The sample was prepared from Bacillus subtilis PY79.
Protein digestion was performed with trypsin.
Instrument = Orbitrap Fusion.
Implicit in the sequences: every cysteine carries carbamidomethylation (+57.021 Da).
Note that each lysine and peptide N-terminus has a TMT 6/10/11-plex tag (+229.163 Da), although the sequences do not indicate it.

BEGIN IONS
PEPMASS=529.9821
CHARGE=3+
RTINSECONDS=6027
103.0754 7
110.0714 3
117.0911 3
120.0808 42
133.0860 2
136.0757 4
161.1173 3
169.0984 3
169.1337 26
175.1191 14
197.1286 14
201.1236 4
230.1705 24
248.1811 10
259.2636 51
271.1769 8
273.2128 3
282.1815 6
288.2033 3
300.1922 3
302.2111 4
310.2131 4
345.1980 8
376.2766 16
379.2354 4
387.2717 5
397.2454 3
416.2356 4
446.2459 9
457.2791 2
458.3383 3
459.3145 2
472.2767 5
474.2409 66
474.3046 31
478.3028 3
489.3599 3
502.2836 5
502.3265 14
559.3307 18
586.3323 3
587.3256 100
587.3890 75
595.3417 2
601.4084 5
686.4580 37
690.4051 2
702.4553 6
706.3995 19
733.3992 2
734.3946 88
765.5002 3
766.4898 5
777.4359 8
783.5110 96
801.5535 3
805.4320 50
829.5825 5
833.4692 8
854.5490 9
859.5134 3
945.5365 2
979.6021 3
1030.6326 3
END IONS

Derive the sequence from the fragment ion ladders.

The precursor m/z of 529.9821 at charge 3+ translates to a neutral mass of 1586.924 Da.

y ladder (C-terminus first), start = water + proton (19.018):
y1 175.1191: +156.1013 = R
y2 288.2033: +113.0842 = L/I
y3 387.2717: +99.0684 = V
y4 474.3046: +87.0329 = S
y5 587.3890: +113.0844 = L/I
y6 686.4580: +99.0690 = V
y7 783.5110: +97.0530 = P
y8 854.5490: +71.0380 = A
Last y ion to whole peptide (MH+): 733.38 = a gap (residues unknown)

b series, reading in from the N-terminus, initial value a proton (1.007):
b1 345.1980: +344.1907 = D with the terminal +229.16
b2 474.2409: +129.0429 = E
b3 587.3256: +113.0847 = L/I
b4 734.3946: +147.0690 = F
b5 805.4320: +71.0374 = A

The peptide assignment is DEIFAPVLSVIR, for which the calculated mass is 1586.923 Da. Note that the steps do not separate L from I.

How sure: 99%
Labelled peaks: b3 at 587.33, y7 at 783.51, b4 at 734.39, y5 at 587.39, b2 at 474.24, b5 at 805.43, imm. F at 120.08, y6 at 686.46, y4 at 474.30, int. PV-CO at 169.13, cleaved tag at 230.17, a4 at 706.40, a3 at 559.33, int. PV at 197.13, y1 at 175.12, y8 at 854.55, a2 at 446.25, b1 at 345.20, y2-NH3 at 271.18, a5 at 777.44, int. VLS-H2O at 282.18, y7-NH3 at 766.49, y3 at 387.27, int. LS at 201.12, int. PVL at 310.21, int. VLS at 300.19, int. PVLS at 397.25, y2 at 288.20, y7-H2O at 765.50, int. AP at 169.10, y4-NH3 at 457.28